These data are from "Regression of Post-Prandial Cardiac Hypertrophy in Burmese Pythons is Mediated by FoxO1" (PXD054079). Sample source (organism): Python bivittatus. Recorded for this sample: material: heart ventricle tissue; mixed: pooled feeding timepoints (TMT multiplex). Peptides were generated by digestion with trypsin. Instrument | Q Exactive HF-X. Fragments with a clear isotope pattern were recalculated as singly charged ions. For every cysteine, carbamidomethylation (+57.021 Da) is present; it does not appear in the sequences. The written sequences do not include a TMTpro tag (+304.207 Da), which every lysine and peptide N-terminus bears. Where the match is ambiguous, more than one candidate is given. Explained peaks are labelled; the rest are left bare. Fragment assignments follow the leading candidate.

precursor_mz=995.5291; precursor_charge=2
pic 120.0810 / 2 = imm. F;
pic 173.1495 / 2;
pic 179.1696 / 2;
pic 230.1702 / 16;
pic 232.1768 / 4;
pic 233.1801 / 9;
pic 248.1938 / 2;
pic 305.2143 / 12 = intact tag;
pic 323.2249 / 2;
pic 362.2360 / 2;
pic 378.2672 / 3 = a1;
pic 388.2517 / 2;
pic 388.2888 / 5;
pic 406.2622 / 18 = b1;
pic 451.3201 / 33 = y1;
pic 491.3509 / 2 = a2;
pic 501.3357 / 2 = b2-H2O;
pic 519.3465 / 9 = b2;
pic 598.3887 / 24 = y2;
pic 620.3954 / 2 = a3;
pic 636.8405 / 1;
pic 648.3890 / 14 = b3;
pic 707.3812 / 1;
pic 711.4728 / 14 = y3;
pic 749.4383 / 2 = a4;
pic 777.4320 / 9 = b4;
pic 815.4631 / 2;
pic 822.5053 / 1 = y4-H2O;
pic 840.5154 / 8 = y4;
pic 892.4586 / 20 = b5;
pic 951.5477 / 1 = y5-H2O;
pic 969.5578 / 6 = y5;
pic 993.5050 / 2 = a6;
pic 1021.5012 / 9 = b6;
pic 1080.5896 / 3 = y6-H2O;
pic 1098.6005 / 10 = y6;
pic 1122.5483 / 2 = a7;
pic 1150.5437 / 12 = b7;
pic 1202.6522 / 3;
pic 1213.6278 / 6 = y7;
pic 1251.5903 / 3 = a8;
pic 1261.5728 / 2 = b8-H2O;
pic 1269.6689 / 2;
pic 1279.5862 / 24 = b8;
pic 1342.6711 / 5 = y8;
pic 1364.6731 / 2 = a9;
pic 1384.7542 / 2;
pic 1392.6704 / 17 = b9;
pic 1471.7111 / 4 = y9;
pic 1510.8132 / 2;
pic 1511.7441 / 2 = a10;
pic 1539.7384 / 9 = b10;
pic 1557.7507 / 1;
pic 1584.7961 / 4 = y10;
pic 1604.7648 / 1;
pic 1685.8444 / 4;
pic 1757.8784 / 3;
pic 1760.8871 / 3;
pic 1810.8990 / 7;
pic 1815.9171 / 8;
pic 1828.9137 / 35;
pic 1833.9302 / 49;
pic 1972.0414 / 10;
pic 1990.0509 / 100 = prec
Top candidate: TLEEDEEELFK
How sure: very strong, 99%
PTMs: only the fixed ones
Chemical formula: C76[13C]14H142N14[15N]4O31
Precursor error: -0.2 ppm
Protein: Ran-specific GTPase-activating protein (RANBP1, A0A9F2Q4B0)
Protein positions: 54-64
Species: Python bivittatus
Observed mass: 1989.044 Da
Residues whose order the peaks leave open: none